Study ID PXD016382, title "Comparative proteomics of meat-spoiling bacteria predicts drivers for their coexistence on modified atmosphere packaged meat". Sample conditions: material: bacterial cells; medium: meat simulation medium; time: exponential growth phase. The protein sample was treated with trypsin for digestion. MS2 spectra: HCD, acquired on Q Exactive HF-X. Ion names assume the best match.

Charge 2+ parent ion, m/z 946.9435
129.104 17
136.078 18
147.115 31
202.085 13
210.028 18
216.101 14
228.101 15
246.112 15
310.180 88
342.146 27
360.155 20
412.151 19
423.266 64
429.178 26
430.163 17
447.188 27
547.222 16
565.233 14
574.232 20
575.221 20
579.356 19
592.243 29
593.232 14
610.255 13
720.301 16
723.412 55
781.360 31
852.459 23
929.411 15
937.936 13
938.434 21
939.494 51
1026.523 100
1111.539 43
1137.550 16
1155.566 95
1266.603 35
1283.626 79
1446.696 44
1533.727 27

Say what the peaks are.
147.12 y1 +K
310.18 y2 +Y
423.27 y3 +I
579.36 y5 +GV
723.41 y7 +GS
852.46 y8 +E
939.49 y9 +S
1026.52 y10 +S
1155.57 y11 +E
1283.63 y12 +Q
1446.70 y13 +Y
1533.73 y14 +S
246.11 b3 +SGT
360.16 b4 +N
447.19 b5 +S
610.26 b6 +Y
129.10 y1-H2O
1137.55 y11-H2O
1266.60 y12-NH3
228.10 b3-H2O
342.15 b4-H2O
429.18 b5-H2O
430.16 b5-NH3
592.24 b6-H2O
593.23 b6-NH3
720.30 b7-H2O
937.94 parent-H2O++
938.43 parent-NH3++
202.09 int. NS
216.10 int. TN
136.08 imm(Y)

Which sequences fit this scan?
1) SGTNSYQESSEGSGVIYK (99%)

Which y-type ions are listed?
y1, y2, y3, y5, y7, y8, y9, y10, y11, y12, y13 and y14.

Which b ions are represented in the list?
b3, b4, b5 and b6.

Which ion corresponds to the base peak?
The ion y10 accounts for m/z 1026.523: the last 10 residues (SSEGSGVIYK), charge 1+.